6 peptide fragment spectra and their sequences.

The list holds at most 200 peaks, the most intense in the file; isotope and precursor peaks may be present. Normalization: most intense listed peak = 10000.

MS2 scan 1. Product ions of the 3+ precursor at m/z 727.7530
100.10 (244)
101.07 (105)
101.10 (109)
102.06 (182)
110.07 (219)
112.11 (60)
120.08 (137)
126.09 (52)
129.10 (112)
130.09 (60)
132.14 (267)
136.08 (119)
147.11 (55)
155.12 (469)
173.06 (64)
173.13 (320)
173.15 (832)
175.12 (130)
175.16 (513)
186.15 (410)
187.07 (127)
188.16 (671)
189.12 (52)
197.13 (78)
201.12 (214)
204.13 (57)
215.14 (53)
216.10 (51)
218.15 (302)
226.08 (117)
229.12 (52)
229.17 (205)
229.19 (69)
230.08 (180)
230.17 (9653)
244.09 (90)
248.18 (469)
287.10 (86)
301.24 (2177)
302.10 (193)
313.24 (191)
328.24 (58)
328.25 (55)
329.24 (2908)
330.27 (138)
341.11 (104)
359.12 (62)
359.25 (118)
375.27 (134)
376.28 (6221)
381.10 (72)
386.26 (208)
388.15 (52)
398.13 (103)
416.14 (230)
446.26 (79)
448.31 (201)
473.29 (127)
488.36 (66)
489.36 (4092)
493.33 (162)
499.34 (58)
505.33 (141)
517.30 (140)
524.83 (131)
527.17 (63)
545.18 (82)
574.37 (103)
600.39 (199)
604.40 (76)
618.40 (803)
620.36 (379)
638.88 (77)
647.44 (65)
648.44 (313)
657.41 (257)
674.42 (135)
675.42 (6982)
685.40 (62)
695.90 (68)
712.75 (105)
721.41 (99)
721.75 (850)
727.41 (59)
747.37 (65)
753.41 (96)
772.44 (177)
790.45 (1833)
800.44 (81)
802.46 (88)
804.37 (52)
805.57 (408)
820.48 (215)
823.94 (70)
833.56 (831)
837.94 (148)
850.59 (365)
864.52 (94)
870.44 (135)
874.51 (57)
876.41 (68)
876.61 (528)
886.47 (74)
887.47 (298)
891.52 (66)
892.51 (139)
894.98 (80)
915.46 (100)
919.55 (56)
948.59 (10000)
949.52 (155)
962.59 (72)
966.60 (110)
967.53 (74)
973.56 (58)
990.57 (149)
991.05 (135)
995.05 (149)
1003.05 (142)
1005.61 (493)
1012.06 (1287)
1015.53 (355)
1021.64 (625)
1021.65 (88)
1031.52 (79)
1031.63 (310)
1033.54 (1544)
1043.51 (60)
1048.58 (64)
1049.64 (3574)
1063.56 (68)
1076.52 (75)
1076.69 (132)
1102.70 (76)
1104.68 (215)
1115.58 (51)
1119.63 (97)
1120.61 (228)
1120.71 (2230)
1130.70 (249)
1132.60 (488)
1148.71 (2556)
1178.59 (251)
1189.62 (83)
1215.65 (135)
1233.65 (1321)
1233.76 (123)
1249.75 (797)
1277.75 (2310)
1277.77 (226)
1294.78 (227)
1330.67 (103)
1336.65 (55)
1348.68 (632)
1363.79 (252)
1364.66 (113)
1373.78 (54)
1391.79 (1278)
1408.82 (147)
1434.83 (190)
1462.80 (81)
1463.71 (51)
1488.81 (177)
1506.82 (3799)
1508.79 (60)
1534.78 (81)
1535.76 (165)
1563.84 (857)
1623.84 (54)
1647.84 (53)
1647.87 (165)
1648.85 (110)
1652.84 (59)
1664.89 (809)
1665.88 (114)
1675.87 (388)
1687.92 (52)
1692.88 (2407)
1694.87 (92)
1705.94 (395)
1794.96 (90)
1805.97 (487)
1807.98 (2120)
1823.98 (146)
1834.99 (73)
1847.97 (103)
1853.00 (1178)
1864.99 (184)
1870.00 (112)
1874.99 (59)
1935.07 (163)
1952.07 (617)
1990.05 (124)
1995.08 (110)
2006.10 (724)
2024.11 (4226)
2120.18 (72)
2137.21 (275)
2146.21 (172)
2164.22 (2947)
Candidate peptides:
- [+229.1629]-VFK[+229.1629]DTVENDGEIK[+229.1629] (confident)
Assigned peaks: 102.06 = Imm-E, 120.08 = Imm-F, 173.06 = DG internal, 173.13 = TV-28 internal, 187.07 = GE internal, 201.12 = TV internal, 216.10 = EN-28 internal, 226.08 = EN-18 internal, 229.12 = VE internal, 230.08 = ND internal, 230.17 = tag ion, 244.09 = EN internal, 287.10 = NDG internal, 301.24 = a1, 302.10 = DGE internal, 329.24 = b1, 341.11 = END-18 internal, 359.12 = END internal, 359.25 = y1-17, 376.28 = y1, 416.14 = ENDG internal, 448.31 = a2, 473.29 = K[+229.1629]D internal, 489.36 = y2, 505.33 = FK[+229.1629] internal, 600.39 = y3-18, 618.40 = y3, 620.36 = FK[+229.1629]D internal, 657.41 = y4-18, 675.42 = y4, 721.41 = FK[+229.1629]DT internal, 721.75 = parent-18(3+), 772.44 = y5-18, 790.45 = y5, 805.57 = a3, 833.56 = b3, 837.94 = b11-18(2+), 887.47 = y6-17, 948.59 = b4, 1015.53 = y7-18, 1021.64 = a5, 1031.63 = b5-18, 1033.54 = y7, 1049.64 = b5, 1115.58 = y8-17, 1120.71 = a6, 1130.70 = b6-18, 1132.60 = y8, 1148.71 = b6, 1215.65 = y9-18, 1233.65 = y9, 1249.75 = a7, 1277.75 = b7, 1330.67 = y10-18, 1348.68 = y10, 1363.79 = a8, 1373.78 = b8-18, 1391.79 = b8, 1488.81 = b9-18, 1506.82 = b9, 1563.84 = b10, 1664.89 = a11, 1665.88 = a11 isotope, 1675.87 = b11-17, 1687.92 = y11-18, 1692.88 = b11, 1705.94 = y11, 1805.97 = b12, 1834.99 = y12-18, 1853.00 = y12

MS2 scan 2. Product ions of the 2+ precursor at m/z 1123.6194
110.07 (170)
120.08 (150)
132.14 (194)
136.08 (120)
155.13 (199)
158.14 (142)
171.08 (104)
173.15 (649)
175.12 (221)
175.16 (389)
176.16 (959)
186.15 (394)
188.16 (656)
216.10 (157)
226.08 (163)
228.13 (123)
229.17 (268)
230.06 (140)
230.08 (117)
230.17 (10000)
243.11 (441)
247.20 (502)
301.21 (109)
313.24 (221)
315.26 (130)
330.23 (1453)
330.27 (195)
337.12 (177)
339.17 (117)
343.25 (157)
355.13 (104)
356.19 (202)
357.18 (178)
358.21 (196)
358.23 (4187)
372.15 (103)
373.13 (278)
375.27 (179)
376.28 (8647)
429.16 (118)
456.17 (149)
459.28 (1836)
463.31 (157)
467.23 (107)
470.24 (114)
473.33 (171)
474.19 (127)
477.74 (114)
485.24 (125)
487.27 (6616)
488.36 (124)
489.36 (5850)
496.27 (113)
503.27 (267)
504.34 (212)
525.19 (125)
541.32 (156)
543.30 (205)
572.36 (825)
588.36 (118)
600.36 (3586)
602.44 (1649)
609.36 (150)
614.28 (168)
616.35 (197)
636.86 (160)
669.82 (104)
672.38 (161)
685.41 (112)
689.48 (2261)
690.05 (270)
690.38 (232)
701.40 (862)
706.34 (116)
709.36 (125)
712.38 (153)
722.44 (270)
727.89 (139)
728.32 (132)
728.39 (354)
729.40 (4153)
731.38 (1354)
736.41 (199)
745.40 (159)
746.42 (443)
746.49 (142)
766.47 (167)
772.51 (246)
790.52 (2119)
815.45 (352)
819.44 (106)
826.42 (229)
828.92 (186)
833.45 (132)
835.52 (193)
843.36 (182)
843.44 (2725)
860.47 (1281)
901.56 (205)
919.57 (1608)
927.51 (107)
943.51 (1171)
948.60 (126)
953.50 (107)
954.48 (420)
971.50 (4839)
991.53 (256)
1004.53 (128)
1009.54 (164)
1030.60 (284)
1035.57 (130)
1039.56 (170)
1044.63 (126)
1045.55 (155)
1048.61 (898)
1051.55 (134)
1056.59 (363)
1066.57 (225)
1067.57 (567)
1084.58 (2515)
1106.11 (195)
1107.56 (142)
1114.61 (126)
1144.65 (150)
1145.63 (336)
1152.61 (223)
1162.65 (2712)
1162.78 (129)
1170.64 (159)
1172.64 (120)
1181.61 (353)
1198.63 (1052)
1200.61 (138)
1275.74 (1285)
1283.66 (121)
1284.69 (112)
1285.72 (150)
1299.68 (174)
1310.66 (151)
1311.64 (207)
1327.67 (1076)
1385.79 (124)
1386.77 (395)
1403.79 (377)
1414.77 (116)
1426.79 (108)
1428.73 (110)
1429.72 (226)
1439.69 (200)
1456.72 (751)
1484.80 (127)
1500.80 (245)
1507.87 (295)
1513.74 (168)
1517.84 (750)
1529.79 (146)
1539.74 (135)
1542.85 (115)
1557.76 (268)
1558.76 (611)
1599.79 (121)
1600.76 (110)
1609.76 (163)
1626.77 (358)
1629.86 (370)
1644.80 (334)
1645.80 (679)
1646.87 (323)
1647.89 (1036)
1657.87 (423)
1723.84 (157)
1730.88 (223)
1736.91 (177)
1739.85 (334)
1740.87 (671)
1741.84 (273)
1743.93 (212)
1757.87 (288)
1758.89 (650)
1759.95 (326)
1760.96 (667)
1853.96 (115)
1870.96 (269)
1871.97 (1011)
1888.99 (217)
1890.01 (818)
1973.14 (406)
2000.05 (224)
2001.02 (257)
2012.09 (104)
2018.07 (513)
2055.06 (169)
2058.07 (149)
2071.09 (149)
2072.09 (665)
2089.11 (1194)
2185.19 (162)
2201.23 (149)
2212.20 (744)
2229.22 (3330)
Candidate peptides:
- [+229.1629]-QELENQINEETSILK[+229.1629] (confident)
Assigned peaks: 228.13 = IN internal, 230.17 = tag ion, 243.11 = NQ internal, 330.23 = a1, 339.17 = LEN-18 internal, 355.13 = NEE-18 internal, 356.19 = NQI internal, 357.18 = LEN internal, 358.23 = b1, 372.15 = ENQ internal, 373.13 = NEE internal, 376.28 = y1, 459.28 = a2, 470.24 = b2-17, 474.19 = NEET internal, 485.24 = LENQ internal, 487.27 = b2, 489.36 = y2, 572.36 = a3, 600.36 = b3, 602.44 = y3, 689.48 = y4, 701.40 = a4, 729.40 = b4, 772.51 = y5-18, 790.52 = y5, 815.45 = a5, 826.42 = b5-17, 843.44 = b5, 901.56 = y6-18, 919.57 = y6, 943.51 = a6, 971.50 = b6, 1030.60 = y7-18, 1048.61 = y7, 1056.59 = a7, 1066.57 = b7-18, 1084.58 = b7, 1114.61 = parent-18(2+), 1144.65 = y8-18, 1145.63 = y8-17, 1162.65 = y8, 1170.64 = a8, 1181.61 = b8-17, 1198.63 = b8, 1275.74 = y9, 1299.68 = a9, 1327.67 = b9, 1385.79 = y10-18, 1386.77 = y10-17, 1403.79 = y10, 1428.73 = a10, 1439.69 = b10-17, 1456.72 = b10, 1500.80 = y11-17, 1517.84 = y11, 1539.74 = b11-18, 1557.76 = b11, 1626.77 = b12-18, 1629.86 = y12-17, 1644.80 = b12, 1646.87 = y12, 1757.87 = b13, 1759.95 = y13, 1760.96 = y13 isotope, 1870.96 = b14, 1871.97 = y14-17

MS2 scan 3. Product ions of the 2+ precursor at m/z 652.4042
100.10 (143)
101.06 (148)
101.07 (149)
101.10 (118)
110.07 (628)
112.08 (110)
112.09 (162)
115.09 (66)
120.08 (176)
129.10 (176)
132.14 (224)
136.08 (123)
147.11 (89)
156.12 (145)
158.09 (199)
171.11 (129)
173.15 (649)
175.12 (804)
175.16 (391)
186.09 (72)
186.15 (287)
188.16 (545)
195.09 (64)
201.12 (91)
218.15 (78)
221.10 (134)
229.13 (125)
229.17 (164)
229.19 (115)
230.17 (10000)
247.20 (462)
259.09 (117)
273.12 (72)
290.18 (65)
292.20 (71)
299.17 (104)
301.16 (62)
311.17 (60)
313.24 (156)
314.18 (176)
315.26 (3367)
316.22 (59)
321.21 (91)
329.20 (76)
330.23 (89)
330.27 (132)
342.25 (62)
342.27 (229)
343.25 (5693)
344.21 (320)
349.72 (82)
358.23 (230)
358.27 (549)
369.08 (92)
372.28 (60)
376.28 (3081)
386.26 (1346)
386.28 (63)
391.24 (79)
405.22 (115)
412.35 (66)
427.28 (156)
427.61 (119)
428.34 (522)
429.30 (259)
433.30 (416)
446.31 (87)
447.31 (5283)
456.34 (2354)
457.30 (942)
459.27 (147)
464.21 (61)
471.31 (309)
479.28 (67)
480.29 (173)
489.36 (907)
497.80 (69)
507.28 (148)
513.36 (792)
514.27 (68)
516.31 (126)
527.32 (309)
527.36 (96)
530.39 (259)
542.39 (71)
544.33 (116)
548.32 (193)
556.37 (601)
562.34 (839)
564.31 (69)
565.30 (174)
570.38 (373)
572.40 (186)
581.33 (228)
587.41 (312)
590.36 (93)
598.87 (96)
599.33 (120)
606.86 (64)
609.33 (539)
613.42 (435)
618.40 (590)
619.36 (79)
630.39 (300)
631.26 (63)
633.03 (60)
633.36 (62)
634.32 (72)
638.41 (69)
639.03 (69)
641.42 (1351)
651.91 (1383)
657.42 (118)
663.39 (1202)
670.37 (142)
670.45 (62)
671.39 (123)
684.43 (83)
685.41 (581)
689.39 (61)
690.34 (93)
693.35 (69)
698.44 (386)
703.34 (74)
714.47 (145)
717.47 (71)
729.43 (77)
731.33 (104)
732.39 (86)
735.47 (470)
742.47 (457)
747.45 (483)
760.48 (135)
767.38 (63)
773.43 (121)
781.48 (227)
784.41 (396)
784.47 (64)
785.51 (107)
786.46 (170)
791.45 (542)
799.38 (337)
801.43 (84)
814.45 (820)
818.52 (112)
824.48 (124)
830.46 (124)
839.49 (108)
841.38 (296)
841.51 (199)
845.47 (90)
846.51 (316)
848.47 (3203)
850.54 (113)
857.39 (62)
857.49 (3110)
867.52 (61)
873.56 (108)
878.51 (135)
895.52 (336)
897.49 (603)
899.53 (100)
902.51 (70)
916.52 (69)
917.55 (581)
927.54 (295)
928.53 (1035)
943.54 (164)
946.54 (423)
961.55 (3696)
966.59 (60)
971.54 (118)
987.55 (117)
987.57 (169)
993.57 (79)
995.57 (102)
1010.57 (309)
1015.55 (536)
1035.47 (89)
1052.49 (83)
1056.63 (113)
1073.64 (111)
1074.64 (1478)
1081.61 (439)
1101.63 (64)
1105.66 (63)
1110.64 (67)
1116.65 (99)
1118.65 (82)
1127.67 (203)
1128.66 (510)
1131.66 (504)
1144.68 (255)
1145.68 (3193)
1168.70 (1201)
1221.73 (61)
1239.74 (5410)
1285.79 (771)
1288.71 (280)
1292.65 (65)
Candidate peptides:
- [+229.1629]-IIGQTDAK[+229.1629] (confident)
Assigned peaks: 101.07 = Imm-Q, 158.09 = GQ-28 internal, 171.11 = IG internal, 186.09 = GQ internal, 230.17 = tag ion, 299.17 = IGQ internal, 315.26 = a1, 343.25 = b1, 358.27 = y1-18, 376.28 = y1, 428.34 = a2, 429.30 = y2-18, 447.31 = y2, 456.34 = b2, 513.36 = b3, 544.33 = y3-18, 562.34 = y3, 613.42 = a4, 641.42 = b4, 663.39 = y4, 714.47 = a5, 742.47 = b5, 773.43 = y5-18, 791.45 = y5, 830.46 = y6-18, 839.49 = b6-18, 848.47 = y6, 857.49 = b6, 928.53 = b7, 943.54 = y7-18, 961.55 = y7

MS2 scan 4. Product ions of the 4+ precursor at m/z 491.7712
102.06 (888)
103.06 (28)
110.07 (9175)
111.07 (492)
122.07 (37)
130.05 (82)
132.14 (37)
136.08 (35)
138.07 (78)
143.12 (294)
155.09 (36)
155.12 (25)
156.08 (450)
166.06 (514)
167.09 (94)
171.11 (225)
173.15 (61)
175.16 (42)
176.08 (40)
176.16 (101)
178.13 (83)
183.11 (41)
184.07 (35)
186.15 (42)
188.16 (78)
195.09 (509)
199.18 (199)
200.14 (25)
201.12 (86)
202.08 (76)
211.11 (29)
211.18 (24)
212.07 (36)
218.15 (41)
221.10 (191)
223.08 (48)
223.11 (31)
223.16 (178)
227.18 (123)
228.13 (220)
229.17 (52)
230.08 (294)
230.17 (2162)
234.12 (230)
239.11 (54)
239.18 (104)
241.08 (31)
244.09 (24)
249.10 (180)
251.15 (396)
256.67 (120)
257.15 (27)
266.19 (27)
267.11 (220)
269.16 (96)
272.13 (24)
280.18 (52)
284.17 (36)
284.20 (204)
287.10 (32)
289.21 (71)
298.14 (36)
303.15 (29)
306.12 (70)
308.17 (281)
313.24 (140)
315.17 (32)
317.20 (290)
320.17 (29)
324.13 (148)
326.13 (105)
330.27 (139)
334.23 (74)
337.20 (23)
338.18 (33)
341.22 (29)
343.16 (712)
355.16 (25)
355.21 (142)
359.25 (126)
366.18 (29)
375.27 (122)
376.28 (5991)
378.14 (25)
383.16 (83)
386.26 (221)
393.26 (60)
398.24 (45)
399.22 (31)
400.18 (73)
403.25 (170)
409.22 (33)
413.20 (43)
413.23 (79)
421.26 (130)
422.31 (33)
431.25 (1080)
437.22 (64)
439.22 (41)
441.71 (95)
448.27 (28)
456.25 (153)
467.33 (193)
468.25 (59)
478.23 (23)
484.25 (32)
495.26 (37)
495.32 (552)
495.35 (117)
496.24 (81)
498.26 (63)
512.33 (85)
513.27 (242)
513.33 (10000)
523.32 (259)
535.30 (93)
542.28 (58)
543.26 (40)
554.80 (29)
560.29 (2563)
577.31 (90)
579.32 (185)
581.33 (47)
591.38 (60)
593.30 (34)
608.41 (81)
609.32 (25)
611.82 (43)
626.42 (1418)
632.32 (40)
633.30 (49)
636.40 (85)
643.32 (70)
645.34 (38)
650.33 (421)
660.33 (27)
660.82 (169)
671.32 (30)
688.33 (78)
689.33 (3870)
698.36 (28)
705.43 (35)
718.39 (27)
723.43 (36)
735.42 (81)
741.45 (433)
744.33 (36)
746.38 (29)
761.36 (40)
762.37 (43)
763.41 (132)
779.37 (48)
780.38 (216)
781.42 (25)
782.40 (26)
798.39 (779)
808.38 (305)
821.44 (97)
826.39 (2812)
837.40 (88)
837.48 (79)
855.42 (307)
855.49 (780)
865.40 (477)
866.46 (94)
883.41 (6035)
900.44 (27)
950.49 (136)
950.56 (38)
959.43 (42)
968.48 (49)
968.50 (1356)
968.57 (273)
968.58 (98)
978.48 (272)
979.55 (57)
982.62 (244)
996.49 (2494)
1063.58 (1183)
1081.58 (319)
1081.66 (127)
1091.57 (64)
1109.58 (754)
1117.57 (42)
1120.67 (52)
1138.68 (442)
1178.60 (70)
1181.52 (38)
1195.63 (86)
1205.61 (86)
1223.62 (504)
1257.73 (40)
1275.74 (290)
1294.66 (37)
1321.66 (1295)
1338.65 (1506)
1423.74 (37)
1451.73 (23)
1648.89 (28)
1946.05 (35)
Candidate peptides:
- [+229.1629]-SNEEHGLINDIHK[+229.1629] (confident)
Assigned peaks: 102.06 = Imm-E, 103.06 = Imm-E isotope, 110.07 = Imm-H, 111.07 = Imm-H isotope, 143.12 = GL-28 internal, 167.09 = HG-28 internal, 171.11 = GL internal, 195.09 = HG internal, 199.18 = LI-28 internal, 200.14 = IN-28 internal, 202.08 = ND-28 internal, 223.16 = IH-28 internal, 227.18 = LI internal, 228.13 = IN internal, 230.08 = ND internal, 230.17 = tag ion, 239.11 = EH-28 internal, 244.09 = NE internal, 249.10 = EH-18 internal, 251.15 = IH internal, 267.11 = EH internal, 284.20 = GLI internal, 289.21 = a1, 306.12 = EHG-18 internal, 308.17 = HGL internal, 317.20 = b1, 324.13 = EHG internal, 341.22 = LIN internal, 343.16 = IND internal, 359.25 = y1-17, 366.18 = DIH internal, 376.28 = y1, 398.24 = GLIN internal, 403.25 = a2, 413.23 = b2-18, 421.26 = HGLI internal, 431.25 = b2, 437.22 = EHGL internal, 456.25 = LIND internal, 495.32 = y2-18, 513.33 = y2, 542.28 = b3-18, 543.26 = b3-17, 560.29 = b3, 608.41 = y3-18, 626.42 = y3, 660.82 = b10-18(2+), 671.32 = b4-18, 689.33 = b4, 723.43 = y4-18, 741.45 = y4, 798.39 = a5, 808.38 = b5-18, 826.39 = b5, 837.48 = y5-18, 855.42 = a6, 855.49 = y5, 865.40 = b6-18, 883.41 = b6, 950.56 = y6-18, 968.50 = a7, 968.57 = y6, 978.48 = b7-18, 996.49 = b7, 1081.58 = a8, 1081.66 = y7, 1091.57 = b8-18, 1109.58 = b8, 1120.67 = y8-18, 1138.68 = y8, 1195.63 = a9, 1205.61 = b9-18, 1223.62 = b9, 1257.73 = y9-18, 1275.74 = y9, 1338.65 = b10, 1423.74 = a11, 1451.73 = b11

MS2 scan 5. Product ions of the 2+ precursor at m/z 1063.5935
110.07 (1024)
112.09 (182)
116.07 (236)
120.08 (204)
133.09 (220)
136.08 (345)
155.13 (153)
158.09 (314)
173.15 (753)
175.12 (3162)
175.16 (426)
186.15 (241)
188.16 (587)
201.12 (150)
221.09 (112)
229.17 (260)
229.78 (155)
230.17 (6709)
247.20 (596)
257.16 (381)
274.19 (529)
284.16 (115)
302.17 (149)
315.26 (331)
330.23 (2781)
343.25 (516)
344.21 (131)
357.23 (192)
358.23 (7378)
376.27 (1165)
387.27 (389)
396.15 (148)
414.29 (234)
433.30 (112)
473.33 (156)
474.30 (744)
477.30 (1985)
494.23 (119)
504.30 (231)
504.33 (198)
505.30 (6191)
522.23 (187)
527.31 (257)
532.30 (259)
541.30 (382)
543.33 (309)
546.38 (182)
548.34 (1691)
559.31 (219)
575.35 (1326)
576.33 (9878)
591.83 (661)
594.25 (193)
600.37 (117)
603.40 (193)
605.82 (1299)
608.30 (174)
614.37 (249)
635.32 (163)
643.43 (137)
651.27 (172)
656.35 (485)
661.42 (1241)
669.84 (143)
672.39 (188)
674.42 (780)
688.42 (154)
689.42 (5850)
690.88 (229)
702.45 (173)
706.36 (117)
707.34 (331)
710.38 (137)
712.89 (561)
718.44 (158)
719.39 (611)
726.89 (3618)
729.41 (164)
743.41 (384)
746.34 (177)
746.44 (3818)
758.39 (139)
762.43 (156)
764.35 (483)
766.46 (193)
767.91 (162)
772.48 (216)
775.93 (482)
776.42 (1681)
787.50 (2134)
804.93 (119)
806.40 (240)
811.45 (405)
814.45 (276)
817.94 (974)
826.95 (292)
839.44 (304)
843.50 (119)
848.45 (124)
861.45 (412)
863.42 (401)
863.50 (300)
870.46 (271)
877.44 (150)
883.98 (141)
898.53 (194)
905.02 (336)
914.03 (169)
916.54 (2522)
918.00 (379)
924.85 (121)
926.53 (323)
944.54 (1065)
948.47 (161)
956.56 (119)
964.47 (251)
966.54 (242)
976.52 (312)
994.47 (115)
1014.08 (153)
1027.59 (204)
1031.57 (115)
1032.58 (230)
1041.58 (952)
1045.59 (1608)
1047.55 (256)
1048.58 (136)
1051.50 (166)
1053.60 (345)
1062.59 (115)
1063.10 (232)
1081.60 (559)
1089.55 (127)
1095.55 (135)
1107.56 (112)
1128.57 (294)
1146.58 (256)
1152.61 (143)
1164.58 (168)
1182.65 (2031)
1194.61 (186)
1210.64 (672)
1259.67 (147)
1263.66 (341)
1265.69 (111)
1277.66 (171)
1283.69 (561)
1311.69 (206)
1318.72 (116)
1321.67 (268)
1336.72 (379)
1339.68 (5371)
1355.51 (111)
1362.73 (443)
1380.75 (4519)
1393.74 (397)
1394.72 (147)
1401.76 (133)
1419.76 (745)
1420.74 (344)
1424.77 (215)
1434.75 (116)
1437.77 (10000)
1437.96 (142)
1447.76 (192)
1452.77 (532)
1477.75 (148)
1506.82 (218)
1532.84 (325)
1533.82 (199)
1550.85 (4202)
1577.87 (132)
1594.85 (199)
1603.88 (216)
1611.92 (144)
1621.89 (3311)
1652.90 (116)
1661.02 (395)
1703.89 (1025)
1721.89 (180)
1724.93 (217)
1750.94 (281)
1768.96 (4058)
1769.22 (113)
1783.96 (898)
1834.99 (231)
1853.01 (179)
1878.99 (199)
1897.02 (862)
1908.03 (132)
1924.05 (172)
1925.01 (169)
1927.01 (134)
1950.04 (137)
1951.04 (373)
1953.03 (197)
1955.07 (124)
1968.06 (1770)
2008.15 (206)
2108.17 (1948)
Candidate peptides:
- [+229.1629]-QFALGPTHEELVTSIVR (confident)
Assigned peaks: 110.07 = Imm-H, 112.09 = Imm-R-17, 120.08 = Imm-F, 158.09 = y1-17, 175.12 = y1, 201.12 = VT internal, 230.17 = tag ion, 257.16 = y2-17, 274.19 = y2, 284.16 = TSI-18 internal, 302.17 = TSI internal, 330.23 = a1, 358.23 = b1, 387.27 = y3, 396.15 = HEE internal, 474.30 = y4, 477.30 = a2, 505.30 = b2, 532.30 = b8-18(2+), 541.30 = b8(2+), 548.34 = a3, 559.31 = b3-17, 575.35 = y5, 576.33 = b3, 591.83 = y10(2+), 594.25 = PTHEE internal, 605.82 = b9(2+), 661.42 = a4, 672.39 = b4-17, 674.42 = y6, 689.42 = b4, 690.88 = y12(2+), 707.34 = PTHEEL internal, 710.38 = y13-18(2+), 718.44 = a5, 719.39 = y13(2+), 726.89 = b11(2+), 729.41 = b5-17, 746.44 = b5, 767.91 = b12-17(2+), 775.93 = y14(2+), 776.42 = b12(2+), 787.50 = y7, 811.45 = y15(2+), 817.94 = b13-18(2+), 826.95 = b13(2+), 843.50 = b6, 861.45 = b14-18(2+), 870.46 = b14(2+), 898.53 = y8-18, 916.54 = y8, 918.00 = b15-18(2+), 926.53 = b7-18, 944.54 = b7, 1045.59 = y9, 1053.60 = a8, 1081.60 = b8, 1182.65 = y10, 1210.64 = b9, 1265.69 = y11-18, 1283.69 = y11, 1311.69 = a10, 1321.67 = b10-18, 1339.68 = b10, 1362.73 = y12-18, 1380.75 = y12, 1419.76 = y13-18, 1420.74 = y13-17, 1424.77 = a11, 1434.75 = b11-18, 1437.77 = y13, 1452.77 = b11, 1532.84 = y14-18, 1533.82 = b12-18, 1550.85 = y14, 1603.88 = y15-18, 1621.89 = y15, 1652.90 = b13, 1721.89 = b14-18, 1750.94 = y16-18, 1768.96 = y16, 1834.99 = b15-18, 1853.01 = b15

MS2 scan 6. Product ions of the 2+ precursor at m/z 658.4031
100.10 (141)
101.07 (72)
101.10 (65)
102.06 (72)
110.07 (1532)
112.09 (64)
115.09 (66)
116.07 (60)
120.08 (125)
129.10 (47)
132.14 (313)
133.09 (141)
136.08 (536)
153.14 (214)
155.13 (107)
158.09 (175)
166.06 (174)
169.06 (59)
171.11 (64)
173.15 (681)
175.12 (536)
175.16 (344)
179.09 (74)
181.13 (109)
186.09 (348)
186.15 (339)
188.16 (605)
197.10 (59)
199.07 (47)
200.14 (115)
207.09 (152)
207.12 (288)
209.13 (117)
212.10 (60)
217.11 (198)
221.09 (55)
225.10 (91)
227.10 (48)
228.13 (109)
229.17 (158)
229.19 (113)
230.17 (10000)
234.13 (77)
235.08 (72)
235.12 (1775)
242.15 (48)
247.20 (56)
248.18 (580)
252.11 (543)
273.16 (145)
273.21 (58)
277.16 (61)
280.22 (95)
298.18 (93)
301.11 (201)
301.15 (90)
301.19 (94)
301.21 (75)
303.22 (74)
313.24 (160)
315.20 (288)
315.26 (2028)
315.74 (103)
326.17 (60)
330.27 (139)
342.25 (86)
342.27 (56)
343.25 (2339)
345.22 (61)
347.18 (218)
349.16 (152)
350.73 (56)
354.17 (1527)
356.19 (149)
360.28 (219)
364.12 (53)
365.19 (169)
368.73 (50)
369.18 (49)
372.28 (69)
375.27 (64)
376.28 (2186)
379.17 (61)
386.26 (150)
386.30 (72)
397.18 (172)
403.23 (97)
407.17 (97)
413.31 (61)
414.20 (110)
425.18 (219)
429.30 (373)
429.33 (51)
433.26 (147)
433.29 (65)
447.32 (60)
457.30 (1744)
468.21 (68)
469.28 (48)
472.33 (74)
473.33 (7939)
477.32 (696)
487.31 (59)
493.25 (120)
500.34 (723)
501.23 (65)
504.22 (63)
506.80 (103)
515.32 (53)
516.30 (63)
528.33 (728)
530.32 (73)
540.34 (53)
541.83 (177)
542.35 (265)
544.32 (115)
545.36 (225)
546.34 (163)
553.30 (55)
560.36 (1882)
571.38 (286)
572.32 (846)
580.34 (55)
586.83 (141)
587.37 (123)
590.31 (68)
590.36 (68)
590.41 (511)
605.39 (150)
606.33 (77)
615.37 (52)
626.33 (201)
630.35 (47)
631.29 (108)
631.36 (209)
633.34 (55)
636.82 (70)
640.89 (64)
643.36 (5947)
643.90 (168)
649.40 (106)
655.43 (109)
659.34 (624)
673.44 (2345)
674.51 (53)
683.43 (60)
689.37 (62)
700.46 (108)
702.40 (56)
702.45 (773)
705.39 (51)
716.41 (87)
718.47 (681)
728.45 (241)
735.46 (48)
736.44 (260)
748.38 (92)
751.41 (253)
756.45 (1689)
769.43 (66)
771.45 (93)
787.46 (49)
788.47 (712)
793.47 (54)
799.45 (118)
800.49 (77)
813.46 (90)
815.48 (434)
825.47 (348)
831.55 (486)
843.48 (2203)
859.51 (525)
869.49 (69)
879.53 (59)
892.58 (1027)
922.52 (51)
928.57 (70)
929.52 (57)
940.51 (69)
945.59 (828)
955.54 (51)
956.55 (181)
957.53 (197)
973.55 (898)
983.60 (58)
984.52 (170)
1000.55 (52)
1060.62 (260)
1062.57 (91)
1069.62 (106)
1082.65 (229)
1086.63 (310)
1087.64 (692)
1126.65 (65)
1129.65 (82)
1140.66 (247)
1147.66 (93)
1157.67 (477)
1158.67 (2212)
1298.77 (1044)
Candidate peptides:
- [+229.1629]-LNADLSPK[+229.1629] (confident)
Assigned peaks: 158.09 = NA-28 internal, 186.09 = NA internal, 230.17 = tag ion, 298.18 = LSP internal, 301.11 = NAD internal, 315.26 = a1, 343.25 = b1, 376.28 = y1, 414.20 = NADL internal, 429.30 = a2, 457.30 = b2, 473.33 = y2, 500.34 = a3, 528.33 = b3, 542.35 = y3-18, 560.36 = y3, 615.37 = a4, 626.33 = b4-17, 643.36 = b4, 649.40 = parent-18(2+), 655.43 = y4-18, 673.44 = y4, 728.45 = a5, 756.45 = b5, 771.45 = y5-17, 788.47 = y5, 815.48 = a6, 825.47 = b6-18, 843.48 = b6, 859.51 = y6, 922.52 = b7-18, 955.54 = y7-18, 973.55 = y7

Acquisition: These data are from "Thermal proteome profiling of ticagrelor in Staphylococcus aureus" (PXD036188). Organism: Staphylococcus aureus. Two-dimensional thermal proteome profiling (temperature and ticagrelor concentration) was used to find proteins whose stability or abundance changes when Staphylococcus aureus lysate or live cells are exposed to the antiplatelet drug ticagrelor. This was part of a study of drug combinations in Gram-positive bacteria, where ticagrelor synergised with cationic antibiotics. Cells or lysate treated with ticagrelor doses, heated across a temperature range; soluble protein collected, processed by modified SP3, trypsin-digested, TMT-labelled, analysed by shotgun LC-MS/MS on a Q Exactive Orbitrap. Digestion of the proteins employed trypsin. Measurements were performed with Q Exactive as the instrument.